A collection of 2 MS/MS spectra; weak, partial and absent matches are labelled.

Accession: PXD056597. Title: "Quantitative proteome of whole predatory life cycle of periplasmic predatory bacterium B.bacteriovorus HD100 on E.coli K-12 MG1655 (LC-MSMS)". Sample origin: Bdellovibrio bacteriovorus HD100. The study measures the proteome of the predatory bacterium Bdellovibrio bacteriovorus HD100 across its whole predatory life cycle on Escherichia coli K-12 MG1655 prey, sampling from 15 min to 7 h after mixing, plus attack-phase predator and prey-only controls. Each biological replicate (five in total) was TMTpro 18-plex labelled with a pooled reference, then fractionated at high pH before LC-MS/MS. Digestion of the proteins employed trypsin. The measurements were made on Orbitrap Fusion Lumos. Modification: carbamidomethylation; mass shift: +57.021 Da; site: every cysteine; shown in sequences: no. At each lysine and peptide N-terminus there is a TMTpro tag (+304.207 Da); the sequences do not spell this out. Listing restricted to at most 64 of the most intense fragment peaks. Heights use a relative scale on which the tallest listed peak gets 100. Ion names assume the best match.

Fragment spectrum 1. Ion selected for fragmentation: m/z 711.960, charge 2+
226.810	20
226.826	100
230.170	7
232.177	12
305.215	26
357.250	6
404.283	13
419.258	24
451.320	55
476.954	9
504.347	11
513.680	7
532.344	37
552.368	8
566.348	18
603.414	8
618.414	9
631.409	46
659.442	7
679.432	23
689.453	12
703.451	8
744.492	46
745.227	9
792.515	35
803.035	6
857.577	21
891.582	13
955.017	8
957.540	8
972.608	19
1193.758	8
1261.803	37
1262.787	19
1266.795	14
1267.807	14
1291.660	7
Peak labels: 451.320 y1, 631.409 b3, 744.492 b4, 532.344 b2, 792.515 y4, 305.215 whole tag, 419.258 b1, 679.432 y3, 857.577 b5, 972.608 b6, 566.348 y2, 891.582 y5, 504.347 a2, 703.451 p-NH3^2+, 603.414 a3
Rank 1: NLVLIDK
Probability correct: 50%
Lower-ranked matches: NIVLIDK (confidence 50%)
Neutral mass: 1421.905 Da

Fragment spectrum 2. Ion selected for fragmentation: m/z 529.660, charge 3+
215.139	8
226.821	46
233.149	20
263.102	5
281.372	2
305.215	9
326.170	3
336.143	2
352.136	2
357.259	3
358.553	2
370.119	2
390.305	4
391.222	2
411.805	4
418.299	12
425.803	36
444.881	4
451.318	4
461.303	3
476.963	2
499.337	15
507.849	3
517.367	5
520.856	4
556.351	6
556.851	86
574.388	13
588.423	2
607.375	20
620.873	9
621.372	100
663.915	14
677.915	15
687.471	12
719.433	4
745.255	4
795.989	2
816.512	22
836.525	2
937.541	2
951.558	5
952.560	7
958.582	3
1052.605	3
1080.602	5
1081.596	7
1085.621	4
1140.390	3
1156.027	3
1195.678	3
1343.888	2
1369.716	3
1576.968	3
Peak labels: 621.372 b5^2+, 556.851 b4^2+, 425.803 b2^2+, 233.149 y2, 677.915 b6^2+, 499.337 b3^2+, 418.299 b1, 305.215 whole tag, 215.139 y2-H2O, 263.102 int FD, 719.433 b7-H2O^2+, 390.305 a1
Rank 1: LKFDELTL
Probability correct: 75%
Lower-ranked matches: LKFDELTI (confidence 20%)
Neutral mass: 1585.958 Da